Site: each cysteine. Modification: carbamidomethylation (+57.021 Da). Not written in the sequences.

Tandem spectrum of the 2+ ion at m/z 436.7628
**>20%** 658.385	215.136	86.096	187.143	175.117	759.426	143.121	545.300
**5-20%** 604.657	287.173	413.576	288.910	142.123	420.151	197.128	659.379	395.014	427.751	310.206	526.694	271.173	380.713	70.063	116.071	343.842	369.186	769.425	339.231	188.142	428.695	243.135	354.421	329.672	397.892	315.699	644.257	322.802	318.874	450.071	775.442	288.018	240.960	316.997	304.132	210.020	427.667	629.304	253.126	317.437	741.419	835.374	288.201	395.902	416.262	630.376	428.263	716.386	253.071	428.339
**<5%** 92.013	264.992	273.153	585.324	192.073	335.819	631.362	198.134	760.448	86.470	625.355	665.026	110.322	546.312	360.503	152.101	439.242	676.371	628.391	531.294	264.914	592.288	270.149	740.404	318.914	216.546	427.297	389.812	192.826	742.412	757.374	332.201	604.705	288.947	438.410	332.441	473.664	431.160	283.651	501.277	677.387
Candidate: LTLEQLR (confidence 99%)
Modified residues: none
Chemical formula: C38H69N11O12
Calculated monoisotopic mass: 871.5127 Da
Error: -1.9 ppm
Intensity explained: 45%
From protein: DUF7344 domain-containing protein (HFX_2834, I3R8E5)
Protein's organism: Haloferax mediterranei
Measured neutral mass: 871.511 Da
Ion assignments:
175.117: y1 +R
288.201: y2 +L
416.262: y3 +Q
545.300: y4 +E
273.153: y4^2+
658.385: y5 +L
759.426: y6 +T
215.136: b2 +LT
585.324: b5 +LEQ
271.173: y2-NH3
741.419: y6-H2O
742.412: y6-NH3
197.128: b2-H2O
310.206: b3-H2O
187.143: a2
427.751: precursor-H2O^2+
86.096: immonium L/I
198.134: b2-H2O M+1

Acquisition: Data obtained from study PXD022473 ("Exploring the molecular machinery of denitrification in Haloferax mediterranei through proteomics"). Material from Haloferax mediterranei ATCC 33500 was analysed. Sample conditions: strain: R-4 (ATCC 33500); material: membrane fraction (detergent micelles); genotype: wild type; treatment: anaerobic with 50 mM nitrate (denitrifying); time: 6 days anaerobic incubation; medium: 20% salt water with 0.5% yeast extract; extract: Triton X-100 solubilised membrane proteins; method: reversed-phase peptide LC, positive ESI QTOF, Auto MS/MS. The digesting enzyme was trypsin. The technique used to fragment the peptides was CID.